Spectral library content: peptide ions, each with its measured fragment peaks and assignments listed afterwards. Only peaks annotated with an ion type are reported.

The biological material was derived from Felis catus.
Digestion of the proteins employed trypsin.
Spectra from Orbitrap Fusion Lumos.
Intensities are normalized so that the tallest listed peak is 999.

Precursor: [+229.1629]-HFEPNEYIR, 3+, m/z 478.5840
```text
1) 102.0546	87 (imm E)
2) 110.0709	87 (imm H)
3) 120.0803	604 (imm F)
4) 136.0752	87 (imm Y)
5) 158.0922	35 (y1-NH3)
6) 175.1184	212 (y1)
7) 184.1079	28 (PN-CO internal)
8) 184.1177	58 (b1^2)
9) 212.1024	82 (PN internal)
10) 230.1696	372 (whole tag)
11) 244.0919	48 (NE internal)
12) 257.6517	96 (b2^2)
13) 271.1764	42 (y2-NH3)
14) 277.1174	30 (FE internal)
15) 288.2026	90 (y2)
16) 313.1677	49 (b3-H2O^2)
17) 322.1731	107 (b3^2)
18) 339.2334	176 (a1)
19) 341.1451	71 (EPN internal)
20) 367.2286	999 (b1)
21) 370.7003	70 (b4^2)
22) 387.6932	37 (y6-NH3^2)
23) 396.2053	116 (y6^2)
24) 407.1550	48 (NEY internal)
25) 451.2657	207 (y3)
26) 486.3018	98 (a2)
27) 504.2076	45 (PNEY internal)
28) 514.2971	331 (b2)
29) 562.2986	46 (y4-H2O)
30) 580.3083	266 (y4)
31) 615.3445	109 (a3)
32) 643.3394	407 (b3)
33) 677.3249	105 (y5-NH3)
34) 694.3508	464 (y5)
35) 774.3762	123 (y6-NH3)
36) 791.4033	637 (y6)
37) 902.4356	78 (y7-H2O)
38) 903.4204	49 (y7-NH3)
```
ID confidence: 0.99

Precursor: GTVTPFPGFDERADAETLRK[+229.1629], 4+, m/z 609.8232
```text
1) 120.0805	85 (imm F)
2) 141.0659	28 (b2-H2O)
3) 155.0809	32 (PG internal)
4) 159.0761	39 (b2)
5) 171.1126	35 (TP-CO internal)
6) 173.1283	30 (TV-CO internal)
7) 199.1074	28 (TP internal)
8) 201.1228	72 (TV internal)
9) 217.1331	199 (PF-CO internal)
10) 230.1697	152 (whole tag)
11) 240.1339	154 (b3-H2O)
12) 245.1281	74 (PF internal)
13) 258.1443	27 (b3)
14) 341.1815	32 (b4-H2O)
15) 359.1920	72 (b4)
16) 373.7576	74 (y4^2)
17) 376.2758	96 (y1)
18) 417.1769	31 (PGFD internal)
19) 473.2697	189 (y10^3)
20) 473.7972	340 (y6^2)
21) 579.6434	68 (y13^3)
22) 611.9926	844 (y14^3)
23) 661.0154	229 (y15^3)
24) 693.3660	999 (y16^3)
25) 700.8875	65 (y10-NH3^2)
26) 709.4020	164 (y10^2)
27) 727.0483	258 (y17^3)
28) 758.3970	37 (y11-NH3^2)
29) 760.0684	33 (y18^3)
30) 831.4467	53 (y12-H2O^2)
31) 860.4435	72 (y13-NH3^2)
32) 908.9702	235 (y14-NH3^2)
33) 917.4836	412 (y14^2)
34) 946.5817	31 (y6)
35) 991.0176	81 (y15^2)
36) 1039.5479	49 (y16^2)
37) 1044.5942	27 (y7-NH3)
```
ID confidence: 0.99